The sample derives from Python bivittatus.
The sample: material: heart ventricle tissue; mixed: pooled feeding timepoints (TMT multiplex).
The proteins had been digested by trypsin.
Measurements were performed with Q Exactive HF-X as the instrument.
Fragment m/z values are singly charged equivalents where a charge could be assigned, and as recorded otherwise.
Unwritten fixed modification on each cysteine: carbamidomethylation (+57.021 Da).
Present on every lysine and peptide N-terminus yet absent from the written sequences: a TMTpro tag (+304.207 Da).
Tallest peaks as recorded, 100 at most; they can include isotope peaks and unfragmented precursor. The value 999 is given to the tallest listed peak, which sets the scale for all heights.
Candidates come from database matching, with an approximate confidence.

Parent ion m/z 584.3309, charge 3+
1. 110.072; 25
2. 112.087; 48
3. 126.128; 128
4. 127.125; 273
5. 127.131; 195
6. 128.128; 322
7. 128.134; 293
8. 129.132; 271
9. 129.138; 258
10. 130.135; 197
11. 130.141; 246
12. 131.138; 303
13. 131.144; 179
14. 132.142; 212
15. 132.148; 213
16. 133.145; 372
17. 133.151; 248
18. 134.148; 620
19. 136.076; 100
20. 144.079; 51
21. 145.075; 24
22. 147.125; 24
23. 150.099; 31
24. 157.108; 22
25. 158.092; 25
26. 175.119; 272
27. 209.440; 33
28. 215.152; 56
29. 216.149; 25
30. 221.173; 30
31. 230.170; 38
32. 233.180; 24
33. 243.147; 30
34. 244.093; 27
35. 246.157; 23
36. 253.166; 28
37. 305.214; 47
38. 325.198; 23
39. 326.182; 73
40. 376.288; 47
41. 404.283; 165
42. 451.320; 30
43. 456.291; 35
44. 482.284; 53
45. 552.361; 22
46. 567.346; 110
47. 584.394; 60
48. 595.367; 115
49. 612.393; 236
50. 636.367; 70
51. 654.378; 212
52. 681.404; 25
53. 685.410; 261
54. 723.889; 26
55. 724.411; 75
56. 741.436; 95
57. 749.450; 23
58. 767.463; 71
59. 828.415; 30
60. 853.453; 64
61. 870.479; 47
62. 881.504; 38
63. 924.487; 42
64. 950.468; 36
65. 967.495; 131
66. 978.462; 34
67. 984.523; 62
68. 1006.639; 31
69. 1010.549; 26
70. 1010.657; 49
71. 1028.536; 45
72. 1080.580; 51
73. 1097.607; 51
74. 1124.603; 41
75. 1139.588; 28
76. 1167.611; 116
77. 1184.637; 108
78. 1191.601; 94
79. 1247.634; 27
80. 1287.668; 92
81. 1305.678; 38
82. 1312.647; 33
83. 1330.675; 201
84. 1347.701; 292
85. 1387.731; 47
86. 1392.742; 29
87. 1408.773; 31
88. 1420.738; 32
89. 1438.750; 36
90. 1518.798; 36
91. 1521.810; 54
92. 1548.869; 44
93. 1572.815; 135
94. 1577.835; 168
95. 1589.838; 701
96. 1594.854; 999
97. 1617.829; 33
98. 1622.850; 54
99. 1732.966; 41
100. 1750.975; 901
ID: VYSLNEELRPAR (0.99)
Molecular formula: C71[13C]7H128N20[15N]2O23
Calculated mass: 1749.9698 Da
Mass error: +0.6 ppm
Matched intensity: 68%
Species: Python bivittatus
Residues the ladder does not order: L8-R9
Ions assigned: y1 = 175.119, y2 = 246.157, y5 = 612.393, y6 = 741.436, y7 = 870.479, y8 = 984.523, y9 = 1097.607, y10 = 1184.637, y11 = 1347.701, b1 = 404.283, b2 = 567.346, b3 = 654.378, b4 = 767.463, b5 = 881.504, b6 = 1010.549, b7 = 1139.588, b9 = 1408.773, y1-H2O = 157.108, y1-NH3 = 158.092, y3-H2O = 325.198, y3-NH3 = 326.182, y4-NH3 = 482.284, y5-NH3 = 595.367, y6-NH3 = 724.411, y7-NH3 = 853.453, y8-NH3 = 967.495, y9-NH3 = 1080.580, y10-NH3 = 1167.611, y11-NH3 = 1330.675, b3-H2O = 636.367, b4-H2O = 749.450, a1 = 376.288, parent = 1750.975, imm(R-NH3) = 112.087, imm(Y) = 136.076, intact tag = 305.214, reporter = 126.128, reporter = 127.125, reporter = 127.131, reporter = 128.128, reporter = 128.134, reporter = 129.132, reporter = 129.138, reporter = 130.135, reporter = 130.141, reporter = 131.138, reporter = 131.144, reporter = 132.142, reporter = 132.148, reporter = 133.145, reporter = 133.151, reporter = 134.148